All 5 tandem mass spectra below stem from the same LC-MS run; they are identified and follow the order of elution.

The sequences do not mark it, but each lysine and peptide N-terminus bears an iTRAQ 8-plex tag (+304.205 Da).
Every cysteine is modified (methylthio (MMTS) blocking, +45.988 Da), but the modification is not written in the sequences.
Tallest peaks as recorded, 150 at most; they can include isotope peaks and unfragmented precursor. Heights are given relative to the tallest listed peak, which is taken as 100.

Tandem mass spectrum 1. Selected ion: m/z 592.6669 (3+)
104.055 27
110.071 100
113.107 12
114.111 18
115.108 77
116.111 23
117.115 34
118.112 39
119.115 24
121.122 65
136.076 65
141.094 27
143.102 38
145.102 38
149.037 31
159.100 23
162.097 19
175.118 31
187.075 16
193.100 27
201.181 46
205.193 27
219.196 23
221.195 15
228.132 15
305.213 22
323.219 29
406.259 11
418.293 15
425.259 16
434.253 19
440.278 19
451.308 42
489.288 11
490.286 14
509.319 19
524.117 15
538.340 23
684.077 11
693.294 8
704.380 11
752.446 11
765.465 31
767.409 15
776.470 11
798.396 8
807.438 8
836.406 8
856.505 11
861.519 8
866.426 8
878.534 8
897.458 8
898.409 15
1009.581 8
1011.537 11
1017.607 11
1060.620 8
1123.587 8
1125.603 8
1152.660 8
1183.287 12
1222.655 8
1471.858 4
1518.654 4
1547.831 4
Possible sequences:
* QGYNMLNLLIHR, 99%
Formula: C72[13C]7H130N23[15N]O20S
Annotation: 104.055 M immonium, 110.071 H immonium, 113.107 reporter, 114.111 reporter, 115.108 reporter, 116.111 reporter, 117.115 reporter, 118.112 reporter, 119.115 reporter, 121.122 reporter, 136.076 Y immonium, 175.118 y1, 425.259 y3, 490.286 b2, 538.340 y4, 765.465 y6, 767.409 b4, 861.519 y7-NH3, 878.534 y7, 1009.581 y8, 1011.537 b6

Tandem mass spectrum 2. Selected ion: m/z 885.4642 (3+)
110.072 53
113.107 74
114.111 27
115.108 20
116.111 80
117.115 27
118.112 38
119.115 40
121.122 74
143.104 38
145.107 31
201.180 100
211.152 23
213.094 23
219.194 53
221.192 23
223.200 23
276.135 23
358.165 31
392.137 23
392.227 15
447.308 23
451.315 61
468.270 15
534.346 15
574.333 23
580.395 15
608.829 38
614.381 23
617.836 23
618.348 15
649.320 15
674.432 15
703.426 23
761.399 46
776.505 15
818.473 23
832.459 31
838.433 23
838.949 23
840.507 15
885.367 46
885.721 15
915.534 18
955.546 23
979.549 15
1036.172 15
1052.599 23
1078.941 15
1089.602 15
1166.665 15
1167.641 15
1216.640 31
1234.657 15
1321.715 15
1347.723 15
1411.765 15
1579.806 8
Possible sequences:
* RLEDLSESIVNDFAYM(ox)K, 90%
Formula: C103[13C]14H188N28[15N]2O37S
Annotation: 113.107 reporter, 114.111 reporter, 115.108 reporter, 116.111 reporter, 117.115 reporter, 118.112 reporter, 119.115 reporter, 121.122 reporter, 451.315 y1, 608.829 b8-H2O²⁺, 617.836 b8²⁺, 703.426 b3, 818.473 b4, 832.459 y4, 838.433 b12²⁺, 1216.640 b8-H2O, 1234.657 b8, 1347.723 b9

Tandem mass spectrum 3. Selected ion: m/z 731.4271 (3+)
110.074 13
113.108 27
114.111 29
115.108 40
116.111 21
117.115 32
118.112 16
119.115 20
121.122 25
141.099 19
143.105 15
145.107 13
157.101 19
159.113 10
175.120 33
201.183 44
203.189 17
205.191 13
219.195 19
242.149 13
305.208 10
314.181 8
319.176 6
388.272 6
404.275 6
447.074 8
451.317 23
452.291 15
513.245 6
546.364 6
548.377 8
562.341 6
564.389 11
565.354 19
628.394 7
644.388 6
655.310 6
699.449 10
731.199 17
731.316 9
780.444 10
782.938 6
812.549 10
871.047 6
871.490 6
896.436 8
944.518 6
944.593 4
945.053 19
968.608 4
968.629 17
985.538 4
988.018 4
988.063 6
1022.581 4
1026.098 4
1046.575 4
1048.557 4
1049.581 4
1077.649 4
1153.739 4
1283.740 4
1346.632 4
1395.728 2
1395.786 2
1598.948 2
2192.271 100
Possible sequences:
* FLSQIESDRLALLQVR, 90%
Formula: C91[13C]7H166N27[15N]O28
Annotation: 113.108 reporter, 114.111 reporter, 115.108 reporter, 116.111 reporter, 117.115 reporter, 118.112 reporter, 119.115 reporter, 121.122 reporter, 175.120 y1, 565.354 b2, 699.449 y6, 780.444 b4, 782.938 b11²⁺, 812.549 y7, 968.629 y8, 1022.581 b6, 1395.786 y12-NH3, 2192.271 parent

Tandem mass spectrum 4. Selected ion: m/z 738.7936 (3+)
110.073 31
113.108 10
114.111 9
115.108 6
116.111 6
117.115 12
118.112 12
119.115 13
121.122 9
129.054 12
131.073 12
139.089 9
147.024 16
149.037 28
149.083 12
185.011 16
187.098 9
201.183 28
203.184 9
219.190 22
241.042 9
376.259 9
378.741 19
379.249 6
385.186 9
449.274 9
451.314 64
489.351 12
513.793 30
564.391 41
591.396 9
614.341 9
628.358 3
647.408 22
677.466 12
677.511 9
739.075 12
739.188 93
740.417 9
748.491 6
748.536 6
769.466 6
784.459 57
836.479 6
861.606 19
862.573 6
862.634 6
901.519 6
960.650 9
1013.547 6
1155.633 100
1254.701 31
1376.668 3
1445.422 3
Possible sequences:
* ALTGHLEEVVLALLK, 99%
Formula: C88[13C]14H176N24[15N]2O27
Annotation: 110.073 H immonium, 113.108 reporter, 114.111 reporter, 115.108 reporter, 116.111 reporter, 117.115 reporter, 118.112 reporter, 119.115 reporter, 121.122 reporter, 449.274 b6²⁺, 451.314 y1, 513.793 b7²⁺, 564.391 y2, 647.408 b4, 748.536 y4, 784.459 b5, 861.606 y5, 1155.633 b8, 1254.701 b9

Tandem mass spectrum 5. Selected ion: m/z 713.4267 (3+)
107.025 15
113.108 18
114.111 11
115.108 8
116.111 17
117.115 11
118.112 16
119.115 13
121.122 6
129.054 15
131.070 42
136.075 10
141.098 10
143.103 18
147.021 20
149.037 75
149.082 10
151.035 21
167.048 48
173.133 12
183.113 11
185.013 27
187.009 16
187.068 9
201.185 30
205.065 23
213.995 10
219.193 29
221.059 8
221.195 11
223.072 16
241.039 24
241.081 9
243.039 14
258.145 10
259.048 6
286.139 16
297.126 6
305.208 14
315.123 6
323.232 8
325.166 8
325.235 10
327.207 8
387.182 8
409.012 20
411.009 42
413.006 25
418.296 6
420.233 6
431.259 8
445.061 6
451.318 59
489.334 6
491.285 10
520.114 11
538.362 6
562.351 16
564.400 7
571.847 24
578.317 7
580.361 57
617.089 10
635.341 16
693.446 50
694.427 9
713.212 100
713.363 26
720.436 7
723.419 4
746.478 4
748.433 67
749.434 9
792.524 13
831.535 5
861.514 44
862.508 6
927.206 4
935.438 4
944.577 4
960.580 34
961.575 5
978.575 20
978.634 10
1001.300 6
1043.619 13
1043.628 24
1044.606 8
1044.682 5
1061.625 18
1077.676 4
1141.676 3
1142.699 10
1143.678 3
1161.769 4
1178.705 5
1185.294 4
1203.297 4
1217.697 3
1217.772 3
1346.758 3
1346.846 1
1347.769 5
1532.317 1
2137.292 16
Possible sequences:
* WSGLLVTVGEVLEK, 99%
Formula: C85[13C]14H164N22[15N]2O27
Annotation: 113.108 reporter, 114.111 reporter, 115.108 reporter, 116.111 reporter, 117.115 reporter, 118.112 reporter, 119.115 reporter, 121.122 reporter, 258.145 int. SGL, 286.139 int. VGE, 451.318 y1, 491.285 b1, 562.351 y2-H2O, 578.317 b2, 580.361 y2, 635.341 b3, 693.446 y3, 720.436 a4, 748.433 b4, 749.434 b4+i, 792.524 y4, 861.514 b5, 960.580 b6, 978.575 y6, 1043.619 b7-H2O, 1061.625 b7, 1142.699 b8-H2O, 1178.705 y8, 1217.697 b9, 1346.758 b10

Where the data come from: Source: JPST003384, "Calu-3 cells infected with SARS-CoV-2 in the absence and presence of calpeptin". The sample was obtained from Homo sapiens. The study examines how the proteome of the human lung adenocarcinoma cell line Calu-3 changes on SARS-CoV-2 infection. Infection was done with and without calpeptin, a cysteine protease inhibitor that acts on the viral protease Mpro and on host cathepsin L and calpain. Each sample was fractionated, apparently by cation exchange, and the fractions were analysed by LC-MS/MS. Sample conditions: strain: Calu-3; material: cells. The peptides result from digestion with trypsin. Mass spectrometer: TripleTOF 5600.